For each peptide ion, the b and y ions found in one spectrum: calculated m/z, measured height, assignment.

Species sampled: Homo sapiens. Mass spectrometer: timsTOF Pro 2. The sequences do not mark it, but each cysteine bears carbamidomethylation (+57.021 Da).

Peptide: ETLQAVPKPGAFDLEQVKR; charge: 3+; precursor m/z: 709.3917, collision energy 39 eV
530.341,"246" <y(4)>
543.277,"420" <b(5)>
630.341,"470" <y(11)++>
694.388,"528" <y(12)++>
742.915,"999" <y(13)++>
792.449,"362" <y(14)++>
827.967,"369" <y(15)++>
887.495,"384" <y(7)>
891.997,"449" <y(16)++>
1034.563,"203" <y(8)>
1092.605,"319" <b(11)>
1162.621,"72" <y(10)>
1259.674,"348" <y(11)>
1484.822,"130" <y(13)>

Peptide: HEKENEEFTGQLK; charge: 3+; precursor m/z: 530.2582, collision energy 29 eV
260.197,"417" <y(2)>
262.627,"487" <b(4)++>
388.255,"519" <y(3)>
445.277,"771" <y(4)>
448.691,"411" <b(7)++>
522.225,"999" <b(8)++>
524.246,"392" <b(4)>
546.325,"835" <y(5)>
601.260,"531" <b(10)++>
638.289,"360" <b(5)>
661.833,"512" <y(11)++>
665.289,"449" <b(11)++>
693.393,"563" <y(6)>
726.354,"500" <y(12)++>
822.436,"360" <y(7)>
896.374,"569" <b(7)>
951.478,"259" <y(8)>
1194.564,"278" <y(10)>
1201.512,"164" <b(10)>

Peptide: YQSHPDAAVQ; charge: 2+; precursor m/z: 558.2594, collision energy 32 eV
516.220,"416" <b(4)>
600.299,"248" <y(6)>
613.273,"591" <b(5)>
728.300,"687" <b(6)>
799.337,"583" <b(7)>
824.390,"471" <y(8)>
870.374,"999" <b(8)>
969.442,"480" <b(9)>

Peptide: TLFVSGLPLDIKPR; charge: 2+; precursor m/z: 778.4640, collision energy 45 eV
272.172,"285" <y(2)>
362.207,"336" <b(3)>
400.267,"324" <y(3)>
513.351,"340" <y(4)>
548.308,"269" <b(5)>
605.329,"82" <b(6)>
628.378,"156" <y(5)>
718.413,"129" <b(7)>
838.515,"999" <y(7)>
951.599,"86" <y(8)>
1008.620,"234" <y(9)>
1095.652,"293" <y(10)>
1194.720,"211" <y(11)>
1341.789,"133" <y(12)>

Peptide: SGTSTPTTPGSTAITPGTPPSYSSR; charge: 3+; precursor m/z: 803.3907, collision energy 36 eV
333.140,"418" <b(4)>
348.669,"999" <y(6)++>
397.196,"296" <y(7)++>
434.188,"290" <b(5)>
447.719,"357" <y(8)++>
512.246,"347" <y(4)>
524.757,"601" <y(10)++>
575.280,"637" <y(11)++>
599.278,"316" <y(5)>
631.822,"403" <y(12)++>
632.289,"301" <b(7)>
696.331,"311" <y(6)>
733.336,"581" <b(8)>
793.384,"800" <y(7)>
838.418,"979" <y(17)++>
888.942,"714" <y(18)++>
894.432,"199" <y(8)>
951.453,"235" <y(9)>
987.992,"764" <y(20)++>
1038.516,"474" <y(21)++>
1048.506,"581" <y(10)>
1075.490,"301" <b(12)>
1146.527,"270" <b(13)>
1149.553,"306" <y(11)>
1259.611,"306" <b(14)>
1262.638,"224" <y(12)>
1333.675,"306" <y(13)>
1360.659,"224" <b(15)>
1615.781,"224" <b(18)>

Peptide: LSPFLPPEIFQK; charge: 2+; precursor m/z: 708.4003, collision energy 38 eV
422.240,"288" <y(3)>
445.245,"654" <b(4)>
558.329,"697" <b(5)>
655.381,"417" <b(6)>
664.366,"410" <y(5)>
752.434,"359" <b(7)>
761.419,"72" <y(6)>
858.472,"999" <y(7)>
881.477,"460" <b(8)>
971.556,"633" <y(8)>
1118.625,"496" <y(9)>
1141.629,"460" <b(10)>
1215.677,"144" <y(10)>

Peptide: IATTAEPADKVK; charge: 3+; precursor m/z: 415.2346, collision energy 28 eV
374.276,"400" <y(3)>
479.764,"999" <y(9)++>
489.303,"500" <y(4)>
530.288,"624" <y(10)++>
560.340,"350" <y(5)>
587.304,"616" <b(6)>
657.393,"649" <y(6)>
786.436,"491" <y(7)>
857.473,"475" <y(8)>

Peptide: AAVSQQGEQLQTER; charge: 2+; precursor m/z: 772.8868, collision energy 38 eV
242.150,"774" <b(3)>
329.182,"458" <b(4)>
405.209,"391" <y(3)>
457.241,"733" <b(5)>
533.268,"608" <y(4)>
585.299,"641" <b(6)>
642.321,"549" <b(7)>
646.352,"341" <y(5)>
771.363,"333" <b(8)>
774.410,"666" <y(6)>
899.422,"466" <b(9)>
903.453,"566" <y(7)>
960.474,"807" <y(8)>
1012.506,"183" <b(10)>
1088.533,"999" <y(9)>
1140.564,"391" <b(11)>
1216.592,"166" <y(10)>
1303.624,"708" <y(11)>
1370.655,"450" <b(13)>

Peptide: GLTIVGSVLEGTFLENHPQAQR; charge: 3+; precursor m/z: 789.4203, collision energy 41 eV
272.160,"486" <b(3)>
303.178,"331" <y(2)>
374.215,"278" <y(3)>
385.245,"443" <b(4)>
484.313,"465" <b(5)>
502.273,"289" <y(4)>
541.334,"331" <b(6)>
599.326,"945" <y(5)>
620.315,"860" <y(10)++>
628.366,"411" <b(7)>
670.839,"812" <y(11)++>
699.350,"422" <y(12)++>
727.435,"427" <b(8)>
736.385,"417" <y(6)>
763.871,"726" <y(13)++>
820.413,"604" <y(14)++>
840.519,"299" <b(9)>
850.428,"272" <y(7)>
869.947,"689" <y(15)++>
913.463,"582" <y(16)++>
941.974,"999" <y(17)++>
979.470,"572" <y(8)>
991.508,"385" <y(18)++>
1048.050,"433" <y(19)++>
1092.554,"353" <y(9)>
1096.571,"187" <b(21)++>
1098.574,"385" <y(20)++>
1239.623,"187" <y(10)>
1340.671,"411" <y(11)>
1397.692,"256" <y(12)>
1526.735,"155" <y(13)>
1639.819,"96" <y(14)>

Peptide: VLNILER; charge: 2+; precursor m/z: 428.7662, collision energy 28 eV
213.160,"257" <b(2)>
304.162,"155" <y(2)>
327.203,"155" <b(3)>
417.246,"207" <y(3)>
530.330,"246" <y(4)>
644.373,"999" <y(5)>
757.457,"635" <y(6)>